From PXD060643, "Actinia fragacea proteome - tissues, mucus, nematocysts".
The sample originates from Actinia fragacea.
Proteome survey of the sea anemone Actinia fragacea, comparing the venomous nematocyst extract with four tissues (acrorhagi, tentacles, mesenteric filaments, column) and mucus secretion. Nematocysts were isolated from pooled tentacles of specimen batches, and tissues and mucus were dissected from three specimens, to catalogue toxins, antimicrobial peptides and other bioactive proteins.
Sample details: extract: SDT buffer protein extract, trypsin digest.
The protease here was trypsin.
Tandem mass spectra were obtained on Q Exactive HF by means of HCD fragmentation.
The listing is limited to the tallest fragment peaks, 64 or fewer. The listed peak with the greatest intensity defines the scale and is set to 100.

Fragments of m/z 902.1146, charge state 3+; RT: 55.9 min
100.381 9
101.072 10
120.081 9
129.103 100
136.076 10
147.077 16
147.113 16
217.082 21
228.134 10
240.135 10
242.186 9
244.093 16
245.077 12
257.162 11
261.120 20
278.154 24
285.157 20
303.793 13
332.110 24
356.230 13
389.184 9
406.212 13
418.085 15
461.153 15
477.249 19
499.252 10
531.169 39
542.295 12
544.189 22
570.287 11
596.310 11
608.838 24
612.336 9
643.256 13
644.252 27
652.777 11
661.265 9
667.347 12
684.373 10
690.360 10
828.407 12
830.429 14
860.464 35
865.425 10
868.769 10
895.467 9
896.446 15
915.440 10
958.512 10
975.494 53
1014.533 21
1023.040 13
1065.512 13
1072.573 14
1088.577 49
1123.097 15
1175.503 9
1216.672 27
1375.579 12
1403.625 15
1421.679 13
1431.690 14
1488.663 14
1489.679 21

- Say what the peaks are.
  101.072 → imm. Q
129.103 → y1-18
147.113 → y1
217.082 → b2
228.134 → int VQ
242.186 → int IK
245.077 → int DE
257.162 → int QK
278.154 → y2
285.157 → int GLN
332.110 → b3
356.230 → int VQK
389.184 → y3-17
406.212 → y3
461.153 → b4
477.249 → y4
544.189 → b5-18
608.838 → y11^2
643.256 → b6-18
652.777 → b11^2
661.265 → b6
690.360 → y6
860.464 → y8
865.425 → b15^2
896.446 → p-17^3
958.512 → y17^2
975.494 → y9
1088.577 → y10
1175.503 → b10
1216.672 → y11
1375.579 → b12
1488.663 → b13
1489.679 → b13 13C

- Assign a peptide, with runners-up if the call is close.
  TDDETVQKEEEAIKLDGLNVAQMK, 0.99

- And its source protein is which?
  Endoplasmin-like (LOC116304863, A0A6P8IX34, Actinia tenebrosa), residues 51 to 74.

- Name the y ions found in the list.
  y1, y2, y3, y4, y6, y8, y9, y10, y11 and y17.